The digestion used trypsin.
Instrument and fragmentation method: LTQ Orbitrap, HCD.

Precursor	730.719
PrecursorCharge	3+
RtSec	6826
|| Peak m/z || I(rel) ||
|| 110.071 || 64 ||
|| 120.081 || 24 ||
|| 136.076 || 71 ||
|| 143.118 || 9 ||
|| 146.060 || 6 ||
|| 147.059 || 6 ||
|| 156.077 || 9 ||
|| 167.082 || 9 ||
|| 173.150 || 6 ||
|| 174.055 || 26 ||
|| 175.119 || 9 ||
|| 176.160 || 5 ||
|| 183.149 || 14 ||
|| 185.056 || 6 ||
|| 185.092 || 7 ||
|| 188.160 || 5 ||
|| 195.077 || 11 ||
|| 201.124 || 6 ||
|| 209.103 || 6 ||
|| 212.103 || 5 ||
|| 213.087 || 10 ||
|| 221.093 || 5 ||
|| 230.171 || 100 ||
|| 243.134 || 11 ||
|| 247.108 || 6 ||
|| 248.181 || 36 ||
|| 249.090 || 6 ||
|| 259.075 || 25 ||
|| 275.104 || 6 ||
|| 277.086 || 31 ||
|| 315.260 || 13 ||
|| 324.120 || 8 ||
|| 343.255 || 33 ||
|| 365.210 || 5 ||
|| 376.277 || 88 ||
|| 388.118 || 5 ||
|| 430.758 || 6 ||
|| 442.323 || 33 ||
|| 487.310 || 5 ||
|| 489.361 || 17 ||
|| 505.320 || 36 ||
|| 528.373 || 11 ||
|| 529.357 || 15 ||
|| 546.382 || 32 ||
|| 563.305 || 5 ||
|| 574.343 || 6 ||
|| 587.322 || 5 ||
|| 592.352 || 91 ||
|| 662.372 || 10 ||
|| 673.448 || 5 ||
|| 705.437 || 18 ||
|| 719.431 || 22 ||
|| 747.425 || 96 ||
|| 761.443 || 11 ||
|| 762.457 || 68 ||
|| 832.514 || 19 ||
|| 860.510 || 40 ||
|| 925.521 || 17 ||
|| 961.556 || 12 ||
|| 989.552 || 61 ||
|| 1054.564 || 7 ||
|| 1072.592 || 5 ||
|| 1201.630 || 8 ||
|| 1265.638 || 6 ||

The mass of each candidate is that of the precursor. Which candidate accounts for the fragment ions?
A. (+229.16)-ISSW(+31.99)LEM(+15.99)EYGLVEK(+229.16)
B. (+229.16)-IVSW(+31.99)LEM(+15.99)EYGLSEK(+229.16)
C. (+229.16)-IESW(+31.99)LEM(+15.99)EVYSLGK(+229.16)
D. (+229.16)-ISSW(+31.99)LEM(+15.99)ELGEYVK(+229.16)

Chosen: B ((+229.16)-IVSW(+31.99)LEM(+15.99)EYGLSEK(+229.16)). Matching b and y ions: 3 for A, 14 for B, 3 for C and 2 for D.

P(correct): 0.90
Fragment annotation:
- 136.076: imm(Y)
- 201.124: internal LS
- 221.093: internal YG
- 230.171: whole tag
- 243.134: internal LE
- 249.090: internal EM(+15.99)-CO
- 259.075: internal EM(+15.99)-H2O
- 277.086: internal EM(+15.99)
- 315.260: a1
- 343.255: b1
- 376.277: y1
- 442.323: b2
- 487.310: y2-H2O
- 505.320: y2
- 529.357: b3
- 574.343: y3-H2O
- 592.352: y3
- 705.437: y4
- 719.431: a4
- 747.425: b4
- 762.457: y5
- 832.514: a5
- 860.510: b5
- 925.521: y6
- 961.556: a6
- 989.552: b6
- 1054.564: y7
- 1072.592: b7-CH4SO
- 1201.630: b8-CH4SO
- 1265.638: b8